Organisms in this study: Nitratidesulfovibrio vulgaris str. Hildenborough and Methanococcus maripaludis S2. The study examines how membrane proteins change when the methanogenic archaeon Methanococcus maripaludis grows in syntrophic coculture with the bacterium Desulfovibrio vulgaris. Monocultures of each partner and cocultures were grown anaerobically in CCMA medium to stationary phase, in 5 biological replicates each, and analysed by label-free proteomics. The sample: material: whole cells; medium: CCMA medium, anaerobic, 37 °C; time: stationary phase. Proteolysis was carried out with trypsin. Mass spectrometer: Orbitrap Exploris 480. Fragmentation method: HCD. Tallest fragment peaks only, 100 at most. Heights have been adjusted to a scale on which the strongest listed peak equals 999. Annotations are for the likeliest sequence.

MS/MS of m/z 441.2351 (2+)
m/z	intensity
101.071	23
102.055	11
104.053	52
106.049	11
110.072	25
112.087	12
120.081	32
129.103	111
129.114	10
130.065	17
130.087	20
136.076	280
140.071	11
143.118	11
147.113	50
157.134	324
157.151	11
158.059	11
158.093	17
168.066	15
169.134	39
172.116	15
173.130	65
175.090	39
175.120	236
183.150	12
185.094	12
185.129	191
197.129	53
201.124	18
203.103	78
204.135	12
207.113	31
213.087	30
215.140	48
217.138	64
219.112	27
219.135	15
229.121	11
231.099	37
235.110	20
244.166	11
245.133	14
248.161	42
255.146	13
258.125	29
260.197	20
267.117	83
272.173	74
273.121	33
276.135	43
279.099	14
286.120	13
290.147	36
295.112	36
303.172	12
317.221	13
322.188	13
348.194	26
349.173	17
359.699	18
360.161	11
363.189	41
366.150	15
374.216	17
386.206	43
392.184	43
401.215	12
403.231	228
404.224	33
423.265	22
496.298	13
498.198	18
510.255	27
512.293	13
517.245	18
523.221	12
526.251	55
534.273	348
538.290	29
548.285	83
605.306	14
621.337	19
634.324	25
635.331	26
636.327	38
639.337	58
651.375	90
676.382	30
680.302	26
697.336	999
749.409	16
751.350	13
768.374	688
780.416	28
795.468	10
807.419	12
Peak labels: 104.053 (imm M), 112.087 (imm R-17), 129.114 (imm R), 136.076 (imm Y), 157.134 (a2), 158.093 (y1-17), 175.120 (y1), 185.129 (b2), 201.124 (internal-LD-28), 207.113 (internal-AY-28), 217.138 (internal-ML-28), 229.121 (internal-LD), 235.110 (internal-AY), 245.133 (internal-ML), 267.117 (internal-YM-28), 273.121 (y2-17), 290.147 (y2), 295.112 (internal-YM), 348.194 (b3), 349.173 (y5^2+), 360.161 (internal-MLD), 366.150 (internal-AYM), 386.206 (y3-17), 403.231 (y3), 517.245 (y4-17), 523.221 (internal-YMLD), 534.273 (y4), 697.336 (y5), 751.350 (y6-17), 768.374 (y6)
Top candidate: IAYMLDR (confidence 0.99)
Elemental formula: C39H64N10O11S
Monoisotopic mass: 880.4477 Da
Mass error: +9.0 ppm
Share of listed intensity explained: 67%
Bond coverage: 6 of 6
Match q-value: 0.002
Species: Nitratidesulfovibrio vulgaris
Neutral mass: 880.456 Da